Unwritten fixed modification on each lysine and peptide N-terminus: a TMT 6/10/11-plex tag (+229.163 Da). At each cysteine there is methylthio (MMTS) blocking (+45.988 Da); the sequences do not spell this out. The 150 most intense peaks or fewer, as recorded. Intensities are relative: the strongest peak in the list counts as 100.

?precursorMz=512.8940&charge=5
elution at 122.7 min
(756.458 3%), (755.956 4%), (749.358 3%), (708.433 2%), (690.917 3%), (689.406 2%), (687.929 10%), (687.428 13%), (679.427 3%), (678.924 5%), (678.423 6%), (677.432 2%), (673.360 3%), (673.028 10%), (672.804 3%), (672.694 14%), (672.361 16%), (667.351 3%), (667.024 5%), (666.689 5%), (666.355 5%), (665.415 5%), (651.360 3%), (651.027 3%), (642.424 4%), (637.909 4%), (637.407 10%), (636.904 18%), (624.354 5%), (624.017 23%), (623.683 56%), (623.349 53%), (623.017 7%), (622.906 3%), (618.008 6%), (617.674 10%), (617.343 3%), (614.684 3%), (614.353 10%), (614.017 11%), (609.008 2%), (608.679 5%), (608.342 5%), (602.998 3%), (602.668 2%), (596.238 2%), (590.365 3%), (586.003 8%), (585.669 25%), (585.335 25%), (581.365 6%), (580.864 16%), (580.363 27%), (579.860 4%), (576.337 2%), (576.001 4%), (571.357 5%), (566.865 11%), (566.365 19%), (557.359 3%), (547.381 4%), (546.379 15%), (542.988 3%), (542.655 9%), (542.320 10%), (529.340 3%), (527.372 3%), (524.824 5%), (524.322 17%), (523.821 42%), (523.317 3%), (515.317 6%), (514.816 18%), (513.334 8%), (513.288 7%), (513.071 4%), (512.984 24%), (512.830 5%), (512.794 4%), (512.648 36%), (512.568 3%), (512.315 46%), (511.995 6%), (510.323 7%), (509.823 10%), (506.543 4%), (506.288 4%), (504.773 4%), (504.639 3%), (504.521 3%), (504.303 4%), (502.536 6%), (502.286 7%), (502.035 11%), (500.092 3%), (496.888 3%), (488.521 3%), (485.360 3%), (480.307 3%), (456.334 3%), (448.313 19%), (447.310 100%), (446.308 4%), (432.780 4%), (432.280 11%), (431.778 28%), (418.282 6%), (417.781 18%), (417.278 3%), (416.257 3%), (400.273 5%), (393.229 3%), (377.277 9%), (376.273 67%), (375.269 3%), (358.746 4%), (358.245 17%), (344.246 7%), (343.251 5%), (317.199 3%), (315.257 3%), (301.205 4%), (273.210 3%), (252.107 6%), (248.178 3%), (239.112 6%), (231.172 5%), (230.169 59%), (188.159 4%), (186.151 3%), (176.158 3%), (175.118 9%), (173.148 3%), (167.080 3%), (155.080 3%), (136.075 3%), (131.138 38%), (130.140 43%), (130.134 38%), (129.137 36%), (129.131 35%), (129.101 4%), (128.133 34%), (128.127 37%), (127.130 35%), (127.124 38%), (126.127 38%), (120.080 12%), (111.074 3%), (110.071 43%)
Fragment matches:
y(1) +K 376.273
y(2) +A 447.310
y(3) +V 546.379
b(1) +A 301.205
b(3)²⁺ +GK 358.245
b(4)²⁺ +F 431.778
b(5)²⁺ +P 480.307
b(6)²⁺ +S 523.821
b(7)²⁺ +L 580.363
b(8)²⁺ +L 636.904
b(9)²⁺ +T 687.428
b(10)²⁺ +H 755.956
b(10)³⁺ 504.303
b(11)³⁺ +N 542.320
b(12)³⁺ +E 585.335
b(13)³⁺ +N 623.349
b(14)³⁺ +M(+15.99) 672.361
b(6)-H2O²⁺ 514.816
b(7)-H2O²⁺ 571.357
b(9)-H2O²⁺ 678.423
a(1) 273.210
prec-CH4SO⁵⁺ 500.092
TH internal 239.112
HN internal 252.107
immonium H 110.071
immonium F 120.080
intact tag 230.169
tag reporter 126.127
tag reporter 127.124
tag reporter 127.130
tag reporter 128.127
tag reporter 128.133
tag reporter 129.131
tag reporter 129.137
tag reporter 130.134
tag reporter 130.140
tag reporter 131.138
immonium H iso1 111.074
intact tag iso1 231.172
b(3)²⁺ iso1 358.746
y(1) iso1 377.277
b(4)²⁺ iso1 432.280
b(4)²⁺ iso2 432.780
y(2) iso1 448.313
b(10)³⁺ iso1 504.639
b(6)-H2O²⁺ iso1 515.317
b(6)²⁺ iso1 524.322
b(6)²⁺ iso2 524.824
b(11)³⁺ iso1 542.655
b(11)³⁺ iso2 542.988
y(3) iso1 547.381
b(7)²⁺ iso1 580.864
b(7)²⁺ iso2 581.365
b(12)³⁺ iso1 585.669
b(12)³⁺ iso2 586.003
b(13)³⁺ iso1 623.683
b(13)³⁺ iso2 624.017
b(13)³⁺ iso3 624.354
b(8)²⁺ iso1 637.407
b(8)²⁺ iso2 637.909
b(14)³⁺ iso1 672.694
b(14)³⁺ iso2 673.028
b(14)³⁺ iso3 673.360
b(9)-H2O²⁺ iso1 678.924
b(9)-H2O²⁺ iso2 679.427
b(9)²⁺ iso1 687.929
b(10)²⁺ iso1 756.458
Top hit: AGKFPSLLTHNENM(+15.99)VAK 0.99
Formula: C106[13C]12H193N26[15N]3O31S; Precursor mass error: -4.5 ppm; Share of listed intensity explained: 73%; Precursor neutral mass: 2559.434 Da; Stretches of unproven order: G2-K3

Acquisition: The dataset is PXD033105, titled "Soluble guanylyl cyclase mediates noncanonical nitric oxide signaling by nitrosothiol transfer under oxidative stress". The study covers Mus musculus and Rattus norvegicus. Digest: trypsin. Measured on Q Exactive HF.